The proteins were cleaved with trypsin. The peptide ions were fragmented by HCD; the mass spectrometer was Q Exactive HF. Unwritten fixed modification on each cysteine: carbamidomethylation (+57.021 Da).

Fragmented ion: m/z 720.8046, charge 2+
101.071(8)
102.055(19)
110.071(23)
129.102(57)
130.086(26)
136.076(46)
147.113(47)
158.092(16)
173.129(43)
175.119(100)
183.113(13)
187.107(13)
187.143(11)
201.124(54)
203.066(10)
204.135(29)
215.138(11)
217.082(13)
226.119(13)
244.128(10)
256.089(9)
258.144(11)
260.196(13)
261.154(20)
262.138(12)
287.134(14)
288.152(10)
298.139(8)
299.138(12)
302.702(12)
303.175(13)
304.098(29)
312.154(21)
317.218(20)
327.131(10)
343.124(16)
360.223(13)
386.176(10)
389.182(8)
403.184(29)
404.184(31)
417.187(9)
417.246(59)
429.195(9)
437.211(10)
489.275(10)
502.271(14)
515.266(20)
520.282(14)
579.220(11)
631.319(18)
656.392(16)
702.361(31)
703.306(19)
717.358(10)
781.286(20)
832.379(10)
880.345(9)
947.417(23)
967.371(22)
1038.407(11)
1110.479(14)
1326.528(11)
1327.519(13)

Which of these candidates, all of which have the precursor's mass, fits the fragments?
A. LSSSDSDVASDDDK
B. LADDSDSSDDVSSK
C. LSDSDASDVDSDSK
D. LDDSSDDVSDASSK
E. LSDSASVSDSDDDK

The answer is E.

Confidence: almost certain, 99%
Fragment assignments: y1-H2O (129.102), y1-NH3 (130.086), y1 (147.113), a2 (173.129), b2-H2O (183.113), b2 (201.124), y2-H2O (244.128), int ASV (258.144), y2 (262.138), a3 (288.152), b3-H2O (298.139), b4 (403.184), y5 (579.220), y7 (781.286), y8 (880.345), y9 (967.371), y10 (1038.407), y13 (1327.519)